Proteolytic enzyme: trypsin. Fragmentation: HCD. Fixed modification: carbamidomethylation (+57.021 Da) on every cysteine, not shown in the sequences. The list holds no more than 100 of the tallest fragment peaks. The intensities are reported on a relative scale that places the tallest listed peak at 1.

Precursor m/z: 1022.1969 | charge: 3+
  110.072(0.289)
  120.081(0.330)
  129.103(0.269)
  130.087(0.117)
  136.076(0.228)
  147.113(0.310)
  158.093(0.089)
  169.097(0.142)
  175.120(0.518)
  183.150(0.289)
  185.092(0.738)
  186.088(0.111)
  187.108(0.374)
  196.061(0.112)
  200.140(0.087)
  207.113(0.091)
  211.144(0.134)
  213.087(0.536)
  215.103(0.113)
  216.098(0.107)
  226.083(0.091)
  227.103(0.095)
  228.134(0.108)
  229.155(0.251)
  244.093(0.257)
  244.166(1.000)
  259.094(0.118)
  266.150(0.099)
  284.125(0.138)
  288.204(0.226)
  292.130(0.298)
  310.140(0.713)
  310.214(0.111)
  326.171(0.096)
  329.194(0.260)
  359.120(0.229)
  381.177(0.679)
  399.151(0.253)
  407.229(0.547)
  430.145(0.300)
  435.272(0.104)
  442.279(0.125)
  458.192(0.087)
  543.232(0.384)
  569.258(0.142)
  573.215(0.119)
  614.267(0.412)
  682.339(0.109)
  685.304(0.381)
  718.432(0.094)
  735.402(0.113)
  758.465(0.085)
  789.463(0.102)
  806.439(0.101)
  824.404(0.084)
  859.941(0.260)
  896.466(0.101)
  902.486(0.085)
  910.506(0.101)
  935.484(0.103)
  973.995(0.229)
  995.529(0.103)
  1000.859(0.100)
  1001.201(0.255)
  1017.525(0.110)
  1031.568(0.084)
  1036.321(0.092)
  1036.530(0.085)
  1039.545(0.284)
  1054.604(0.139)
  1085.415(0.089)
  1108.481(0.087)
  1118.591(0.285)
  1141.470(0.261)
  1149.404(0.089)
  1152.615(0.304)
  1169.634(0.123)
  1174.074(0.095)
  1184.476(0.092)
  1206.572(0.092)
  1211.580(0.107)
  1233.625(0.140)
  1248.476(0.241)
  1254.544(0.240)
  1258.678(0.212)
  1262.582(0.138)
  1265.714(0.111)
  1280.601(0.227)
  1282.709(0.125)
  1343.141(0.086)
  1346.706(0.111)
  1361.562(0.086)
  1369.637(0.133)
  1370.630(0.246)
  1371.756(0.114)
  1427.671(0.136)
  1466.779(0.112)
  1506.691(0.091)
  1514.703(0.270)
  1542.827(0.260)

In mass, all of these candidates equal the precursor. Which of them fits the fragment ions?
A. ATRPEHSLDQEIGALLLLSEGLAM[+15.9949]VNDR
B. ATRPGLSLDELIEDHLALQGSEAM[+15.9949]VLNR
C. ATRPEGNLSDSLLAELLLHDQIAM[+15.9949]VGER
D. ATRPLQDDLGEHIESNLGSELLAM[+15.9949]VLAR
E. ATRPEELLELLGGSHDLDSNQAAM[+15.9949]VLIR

Answer E: ATRPEELLELLGGSHDLDSNQAAM[+15.9949]VLIR. Matched b and y ions per candidate: 2 for A, 3 for B, 2 for C, 4 for D and 18 for E.

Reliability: 99%
Interpreted peaks:
110.07	H immonium
158.09	y1-NH3
175.12	y1
288.20	y2
329.19	b3
718.43	y6
789.46	y7
859.94	b16++
910.51	b8
974.00	b18++
1000.86	parent-CH4SO+++
1001.20	parent-CH4SO+++ isotope
1017.53	b19++
1031.57	y9
1039.55	b9
1054.60	y10-CH4SO
1118.59	y10
1152.62	b10
1169.63	y11-CH4SO
1174.07	b22++
1233.63	y11
1265.71	b11
1282.71	y12-CH4SO
1346.71	y12
1466.78	b14
Probably mixed in: DVNEDPGEDVALLSVSFEDTEATQVYPK (3+), giving y1 147.11, b2 215.10, y2 244.17, y3 407.23, b4 458.19, b5 573.22, y6 735.40, y7 806.44, y8 935.48, y9 1036.53, b11 1141.47, b12 1254.54, y11 1280.60, y12 1427.67, y13 1514.70